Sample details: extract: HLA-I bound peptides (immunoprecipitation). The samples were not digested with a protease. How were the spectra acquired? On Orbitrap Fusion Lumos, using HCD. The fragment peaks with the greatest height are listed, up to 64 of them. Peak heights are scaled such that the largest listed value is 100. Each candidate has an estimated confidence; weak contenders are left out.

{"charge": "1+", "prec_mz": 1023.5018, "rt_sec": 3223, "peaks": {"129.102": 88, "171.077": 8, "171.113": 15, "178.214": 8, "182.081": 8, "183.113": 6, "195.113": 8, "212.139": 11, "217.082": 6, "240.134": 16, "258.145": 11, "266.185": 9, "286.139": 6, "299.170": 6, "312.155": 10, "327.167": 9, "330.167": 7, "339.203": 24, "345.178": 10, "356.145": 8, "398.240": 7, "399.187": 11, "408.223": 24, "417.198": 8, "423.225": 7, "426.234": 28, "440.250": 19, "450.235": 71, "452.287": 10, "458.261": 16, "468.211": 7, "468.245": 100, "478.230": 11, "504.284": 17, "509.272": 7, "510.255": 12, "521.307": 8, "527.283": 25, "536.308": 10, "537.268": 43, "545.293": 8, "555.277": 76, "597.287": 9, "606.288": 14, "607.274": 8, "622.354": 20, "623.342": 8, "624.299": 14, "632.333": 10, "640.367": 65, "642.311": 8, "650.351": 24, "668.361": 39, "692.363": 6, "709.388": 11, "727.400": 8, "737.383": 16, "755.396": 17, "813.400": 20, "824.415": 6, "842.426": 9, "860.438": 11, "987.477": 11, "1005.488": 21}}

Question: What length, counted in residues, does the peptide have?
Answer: 9 residues in total.

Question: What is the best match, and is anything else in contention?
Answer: (-17.03)-QVKESLSSY 99%

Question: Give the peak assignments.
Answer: 468.25 -> b4, 555.28 -> b5, 450.24 -> b4-H2O, 640.37 -> a6, 537.27 -> b5-H2O, 668.36 -> b6, 527.28 -> a5, 650.35 -> b6-H2O, 339.20 -> b3, 1005.49 -> precursor-H2O, 813.40 -> y7, 440.25 -> a4, 755.40 -> b7, 458.26 -> internal KESL, 737.38 -> b7-H2O, 240.13 -> internal KE-H2O, 258.15 -> internal KE, 345.18 -> internal KES, 312.16 -> internal ESL-H2O, 842.43 -> b8, 327.17 -> internal KES-H2O, 417.20 -> internal ESLS, 356.15 -> y3, 182.08 -> y1, 727.40 -> a7, 330.17 -> internal ESL, 217.08 -> internal ES, 824.42 -> b8-H2O, 183.11 -> a2

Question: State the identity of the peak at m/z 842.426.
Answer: m/z 842.426 represents b8, namely the first 8 residues (QVKESLSS), charge 1+.

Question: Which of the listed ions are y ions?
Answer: y1, y3 and y7.